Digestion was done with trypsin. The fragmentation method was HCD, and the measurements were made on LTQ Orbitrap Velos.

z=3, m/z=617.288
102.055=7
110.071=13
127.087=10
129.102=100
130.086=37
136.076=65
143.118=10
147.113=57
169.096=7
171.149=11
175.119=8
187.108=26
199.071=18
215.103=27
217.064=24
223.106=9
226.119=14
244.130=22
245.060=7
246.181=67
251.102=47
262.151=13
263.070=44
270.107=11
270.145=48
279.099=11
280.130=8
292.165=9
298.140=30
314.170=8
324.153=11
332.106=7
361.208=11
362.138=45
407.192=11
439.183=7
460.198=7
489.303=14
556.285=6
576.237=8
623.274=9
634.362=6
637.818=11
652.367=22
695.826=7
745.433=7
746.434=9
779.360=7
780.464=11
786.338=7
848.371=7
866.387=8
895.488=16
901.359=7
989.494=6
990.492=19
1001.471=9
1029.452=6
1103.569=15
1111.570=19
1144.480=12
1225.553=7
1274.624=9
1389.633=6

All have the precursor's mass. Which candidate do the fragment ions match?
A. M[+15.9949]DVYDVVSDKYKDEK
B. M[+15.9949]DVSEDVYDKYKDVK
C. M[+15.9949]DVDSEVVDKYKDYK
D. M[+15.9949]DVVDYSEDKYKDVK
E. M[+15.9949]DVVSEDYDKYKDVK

Best fit: D

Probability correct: 99%
Matched peaks: {"y1": 147.113, "y2": 246.181, "y3": 361.208, "y4": 489.303, "y5": 652.367, "y6": 780.464, "y7": 895.488, "y9": 1111.570, "y9++": 556.285, "y10": 1274.624, "y10++": 637.818, "b2": 263.070, "b3": 362.138, "b5": 576.237, "y1-H2O": 129.102, "y1-NH3": 130.086, "y5-H2O": 634.362, "b2-CH4SO": 199.071, "b2-H2O": 245.060, "b3-CH4SO": 298.140, "internal DV-CO": 187.108, "internal DV": 215.103, "internal YS-CO": 223.106, "internal DK": 244.130, "internal YS": 251.102, "internal DY": 279.099, "internal KY": 292.165, "internal DVV": 314.170, "internal SED": 332.106, "internal DKY": 407.192, "E immonium": 102.055, "Y immonium": 136.076}